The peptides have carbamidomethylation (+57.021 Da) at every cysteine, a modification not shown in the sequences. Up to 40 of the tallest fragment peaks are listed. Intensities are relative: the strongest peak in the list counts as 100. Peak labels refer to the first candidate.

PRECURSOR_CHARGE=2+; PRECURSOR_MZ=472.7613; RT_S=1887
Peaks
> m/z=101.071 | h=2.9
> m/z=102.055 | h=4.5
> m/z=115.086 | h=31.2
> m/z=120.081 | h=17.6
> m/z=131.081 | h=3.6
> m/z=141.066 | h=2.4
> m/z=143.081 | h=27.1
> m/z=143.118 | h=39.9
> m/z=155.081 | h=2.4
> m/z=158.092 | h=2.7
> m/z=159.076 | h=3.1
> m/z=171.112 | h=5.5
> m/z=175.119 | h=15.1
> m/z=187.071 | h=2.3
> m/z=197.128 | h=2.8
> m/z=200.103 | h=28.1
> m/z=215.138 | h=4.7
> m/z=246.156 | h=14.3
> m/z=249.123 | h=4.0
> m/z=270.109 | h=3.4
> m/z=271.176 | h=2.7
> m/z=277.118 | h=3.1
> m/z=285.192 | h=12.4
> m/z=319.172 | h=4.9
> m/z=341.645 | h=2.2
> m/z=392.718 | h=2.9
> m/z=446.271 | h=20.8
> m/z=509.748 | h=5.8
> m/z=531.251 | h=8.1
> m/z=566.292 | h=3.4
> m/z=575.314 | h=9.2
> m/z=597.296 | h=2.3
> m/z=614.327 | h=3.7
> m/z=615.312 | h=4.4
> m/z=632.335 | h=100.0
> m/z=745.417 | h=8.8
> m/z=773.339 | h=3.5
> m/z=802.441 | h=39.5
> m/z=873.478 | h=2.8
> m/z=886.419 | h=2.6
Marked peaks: 102.055 immonium E, 115.086 a2, 131.081 internal GT-CO, 141.066 internal GT-H2O, 143.081 b2, 143.118 internal GI-CO, 158.092 y1-NH3, 159.076 internal GT, 171.112 internal GI, 175.119 y1, 187.071 internal GE, 197.128 internal TI-H2O, 200.103 b3, 215.138 internal TI, 271.176 y2-NH3, 392.718 y8-H2O^2+, 446.271 y4, 575.314 y5, 614.327 y6-H2O, 615.312 y6-NH3, 632.335 y6, 745.417 y7, 802.441 y8, 873.478 y9
Putative IDs:
1. AAGIGEGTIR [very high, 99%]
Mods: none
Elemental formula: C39H69N13O14
Cleavages seen: 7 of 9
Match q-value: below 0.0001
Source protein: O-Acetylhomoserine sulfhydrylase (metY, Q1LPA6)
Position in protein: 411-420
Taxon: Cupriavidus metallidurans

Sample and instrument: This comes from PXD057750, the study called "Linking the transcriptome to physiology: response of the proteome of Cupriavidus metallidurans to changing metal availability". The sample comes from Cupriavidus metallidurans CH34. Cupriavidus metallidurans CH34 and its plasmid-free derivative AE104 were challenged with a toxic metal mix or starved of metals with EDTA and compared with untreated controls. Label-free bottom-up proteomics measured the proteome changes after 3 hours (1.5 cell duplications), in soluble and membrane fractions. Sample details: medium: Tris-buffered mineral salt medium with sodium gluconate. The digestion used trypsin. Tandem mass spectra were obtained on Orbitrap Exploris 480 by means of HCD fragmentation.